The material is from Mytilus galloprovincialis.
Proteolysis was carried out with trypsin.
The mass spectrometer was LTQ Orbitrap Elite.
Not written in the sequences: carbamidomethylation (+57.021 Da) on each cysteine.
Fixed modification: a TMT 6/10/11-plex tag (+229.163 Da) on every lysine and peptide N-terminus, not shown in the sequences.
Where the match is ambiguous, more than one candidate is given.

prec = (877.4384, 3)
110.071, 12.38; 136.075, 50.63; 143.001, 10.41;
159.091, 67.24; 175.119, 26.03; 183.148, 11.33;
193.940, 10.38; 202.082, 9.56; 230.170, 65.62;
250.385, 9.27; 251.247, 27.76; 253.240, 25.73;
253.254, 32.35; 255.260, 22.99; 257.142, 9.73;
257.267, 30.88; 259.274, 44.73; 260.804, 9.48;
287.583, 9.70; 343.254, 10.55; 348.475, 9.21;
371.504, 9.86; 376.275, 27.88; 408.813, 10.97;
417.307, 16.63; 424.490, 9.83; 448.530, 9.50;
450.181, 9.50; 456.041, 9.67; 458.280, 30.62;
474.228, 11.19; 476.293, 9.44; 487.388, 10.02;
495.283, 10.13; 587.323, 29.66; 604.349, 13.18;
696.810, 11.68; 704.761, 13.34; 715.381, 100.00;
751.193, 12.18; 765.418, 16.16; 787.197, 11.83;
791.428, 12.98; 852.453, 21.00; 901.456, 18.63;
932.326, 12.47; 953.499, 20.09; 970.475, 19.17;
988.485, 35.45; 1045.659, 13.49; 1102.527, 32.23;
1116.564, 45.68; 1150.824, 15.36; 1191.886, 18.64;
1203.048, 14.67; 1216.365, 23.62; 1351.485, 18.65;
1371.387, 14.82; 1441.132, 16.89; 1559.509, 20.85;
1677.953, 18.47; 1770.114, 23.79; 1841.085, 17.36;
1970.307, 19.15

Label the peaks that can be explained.
175.119 [y1 +R], 765.418 [y6], 852.453 [y7 +S], 953.499 [y8 +T], 1116.564 [y9 +Y], 343.254 [b1 +L], 458.280 [b2 +N[Deamidated]], 587.323 [b3 +E], 715.381 [b4 +Q], 901.456 [b5 +W], 988.485 [b6 +S], 1102.527 [b7 +N], 970.475 [b6-H2O], 136.075 [imm. Y], 159.091 [imm. W], 230.170 [intact tag]

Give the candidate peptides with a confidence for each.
{"LN[Deamidated]EQWSNVANQYTSSIYNIR": 0.99}